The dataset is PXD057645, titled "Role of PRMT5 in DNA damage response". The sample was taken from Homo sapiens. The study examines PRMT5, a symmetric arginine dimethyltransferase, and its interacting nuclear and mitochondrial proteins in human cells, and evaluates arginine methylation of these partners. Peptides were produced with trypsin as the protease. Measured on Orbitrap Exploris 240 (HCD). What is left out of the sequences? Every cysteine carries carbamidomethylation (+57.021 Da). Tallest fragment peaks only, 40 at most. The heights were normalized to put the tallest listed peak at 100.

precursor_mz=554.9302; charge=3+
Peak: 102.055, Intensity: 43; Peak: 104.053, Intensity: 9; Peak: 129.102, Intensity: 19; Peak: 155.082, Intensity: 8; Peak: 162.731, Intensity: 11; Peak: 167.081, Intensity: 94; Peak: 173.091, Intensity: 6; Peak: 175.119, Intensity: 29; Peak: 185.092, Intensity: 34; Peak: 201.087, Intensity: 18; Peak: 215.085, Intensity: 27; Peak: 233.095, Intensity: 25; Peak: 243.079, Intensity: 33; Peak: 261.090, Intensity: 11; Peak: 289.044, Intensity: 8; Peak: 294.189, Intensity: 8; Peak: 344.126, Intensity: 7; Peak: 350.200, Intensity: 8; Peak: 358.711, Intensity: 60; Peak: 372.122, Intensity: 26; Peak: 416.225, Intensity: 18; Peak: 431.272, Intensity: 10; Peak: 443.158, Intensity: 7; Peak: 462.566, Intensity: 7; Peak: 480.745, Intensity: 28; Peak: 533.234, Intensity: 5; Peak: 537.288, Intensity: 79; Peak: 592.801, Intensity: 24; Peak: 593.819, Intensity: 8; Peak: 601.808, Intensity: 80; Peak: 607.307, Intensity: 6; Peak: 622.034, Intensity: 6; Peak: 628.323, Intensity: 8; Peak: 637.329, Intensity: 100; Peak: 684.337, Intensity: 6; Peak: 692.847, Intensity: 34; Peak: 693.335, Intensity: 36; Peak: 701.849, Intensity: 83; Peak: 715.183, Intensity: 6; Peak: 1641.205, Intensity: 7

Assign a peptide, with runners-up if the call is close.
EMEAELEDERKQR
Confidence: very high, 99%
Runners-up: nothing close

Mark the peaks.
y(10)++ at 637.329 | y(11)++ at 701.849 | y(9)++ at 601.808 | y(8)++ at 537.288 | y(5)++ at 358.711 | a(1) at 102.055 | y(11)-NH3++ at 693.335 | y(11)-H2O++ at 692.847 | b(2)-H2O at 243.079 | y(1) at 175.119 | y(7)++ at 480.745 | b(3)-H2O at 372.122 | a(2) at 233.095 | y(9)-H2O++ at 592.801 | y(6)++ at 416.225 | int(EA) at 201.087 | b(2) at 261.090 | y(3) at 431.272 | imm M at 104.053 | y(5)-NH3++ at 350.200 | y(4)++ at 294.189 | y(10)-H2O++ at 628.323 | b(4)-H2O at 443.158 | int(EA-CO) at 173.091

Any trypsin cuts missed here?
Missed sites: 2, after R10 and K11.

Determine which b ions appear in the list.
b2.